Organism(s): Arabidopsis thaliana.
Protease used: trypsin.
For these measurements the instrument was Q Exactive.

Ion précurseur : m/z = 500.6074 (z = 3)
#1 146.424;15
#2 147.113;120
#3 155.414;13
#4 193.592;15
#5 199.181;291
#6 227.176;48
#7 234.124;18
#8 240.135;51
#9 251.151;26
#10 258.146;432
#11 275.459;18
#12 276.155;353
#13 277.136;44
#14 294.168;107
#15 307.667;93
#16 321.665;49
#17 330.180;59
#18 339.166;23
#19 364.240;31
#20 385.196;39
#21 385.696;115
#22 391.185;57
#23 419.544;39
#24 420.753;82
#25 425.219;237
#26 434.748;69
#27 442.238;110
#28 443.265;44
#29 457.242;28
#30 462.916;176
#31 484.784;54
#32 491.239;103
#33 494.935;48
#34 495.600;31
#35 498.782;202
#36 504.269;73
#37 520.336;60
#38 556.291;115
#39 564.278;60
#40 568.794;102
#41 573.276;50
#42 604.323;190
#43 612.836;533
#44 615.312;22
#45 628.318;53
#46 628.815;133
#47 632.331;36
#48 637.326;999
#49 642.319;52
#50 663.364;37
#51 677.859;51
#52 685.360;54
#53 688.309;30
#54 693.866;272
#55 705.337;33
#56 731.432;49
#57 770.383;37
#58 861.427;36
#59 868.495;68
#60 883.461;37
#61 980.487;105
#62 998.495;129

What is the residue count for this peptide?
Its length is 12 residues.

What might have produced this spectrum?
LLHRPNHQLDEK
Confidence: 0.99

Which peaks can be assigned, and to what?
y1 (147.113), y2 (276.155), y3 (391.185), y4 (504.269), y5 (632.331), y6 2+ (385.196), y8 (980.487), y9 2+ (568.794), y10 2+ (637.326), y10 3+ (425.219), y11 2+ (693.866), y11 3+ (462.916), b2 (227.176), b3 (364.240), b4 (520.336), b6 (731.432), b7 (868.495), b7 2+ (434.748), b8 2+ (498.782), b10 2+ (612.836), y2-H2O (258.146), y10-H2O 2+ (628.318), y10-NH3 2+ (628.815), y11-NH3 2+ (685.360), b10-NH3 2+ (604.323), a2 (199.181), parent-NH3 3+ (494.935), int LH (251.151), int HR (294.168), int PNHQLD (705.337)